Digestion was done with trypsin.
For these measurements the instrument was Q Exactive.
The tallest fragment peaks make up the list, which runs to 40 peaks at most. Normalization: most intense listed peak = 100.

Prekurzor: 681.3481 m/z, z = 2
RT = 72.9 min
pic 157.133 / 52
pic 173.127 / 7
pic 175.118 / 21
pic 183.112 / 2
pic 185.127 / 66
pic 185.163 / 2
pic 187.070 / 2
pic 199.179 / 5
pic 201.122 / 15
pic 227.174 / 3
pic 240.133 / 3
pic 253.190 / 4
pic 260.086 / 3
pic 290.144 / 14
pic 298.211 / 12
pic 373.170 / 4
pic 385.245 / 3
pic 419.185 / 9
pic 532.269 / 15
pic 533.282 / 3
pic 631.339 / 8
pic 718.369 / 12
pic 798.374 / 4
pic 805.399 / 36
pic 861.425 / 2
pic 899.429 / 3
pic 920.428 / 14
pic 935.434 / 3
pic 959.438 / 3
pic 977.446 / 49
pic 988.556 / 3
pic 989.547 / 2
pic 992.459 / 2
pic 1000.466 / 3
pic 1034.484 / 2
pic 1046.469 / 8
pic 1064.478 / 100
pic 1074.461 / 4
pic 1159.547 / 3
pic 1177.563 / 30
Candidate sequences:
* ALLSGDSSVLEDR, probability 99%
PTMs: none; Chemical formula: C56H96N16O23; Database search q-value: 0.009; Neutral mass: 1360.682 Da
Ions assigned:
pic 157.133 / 52 (a2)
pic 173.127 / 7 (internal-LS-CO)
pic 175.118 / 21 (y1)
pic 183.112 / 2 (internal-LS-H2O)
pic 185.127 / 66 (b2)
pic 185.163 / 2 (?)
pic 187.070 / 2 (?)
pic 199.179 / 5 (internal-LL-CO)
pic 201.122 / 15 (internal-LS)
pic 227.174 / 3 (internal-LL)
pic 240.133 / 3 (?)
pic 253.190 / 4 (?)
pic 260.086 / 3 (internal-SGD)
pic 290.144 / 14 (y2)
pic 298.211 / 12 (b3)
pic 373.170 / 4 (internal-LSGD)
pic 385.245 / 3 (b4)
pic 419.185 / 9 (y3)
pic 532.269 / 15 (y4)
pic 533.282 / 3 (?)
pic 631.339 / 8 (y5)
pic 718.369 / 12 (y6)
pic 798.374 / 4 (?)
pic 805.399 / 36 (y7)
pic 861.425 / 2 (?)
pic 899.429 / 3 (?)
pic 920.428 / 14 (y8)
pic 935.434 / 3 (?)
pic 959.438 / 3 (y9-H2O)
pic 977.446 / 49 (y9)
pic 988.556 / 3 (?)
pic 989.547 / 2 (?)
pic 992.459 / 2 (?)
pic 1000.466 / 3 (?)
pic 1034.484 / 2 (?)
pic 1046.469 / 8 (y10-H2O)
pic 1064.478 / 100 (y10)
pic 1074.461 / 4 (?)
pic 1159.547 / 3 (y11-H2O)
pic 1177.563 / 30 (y11)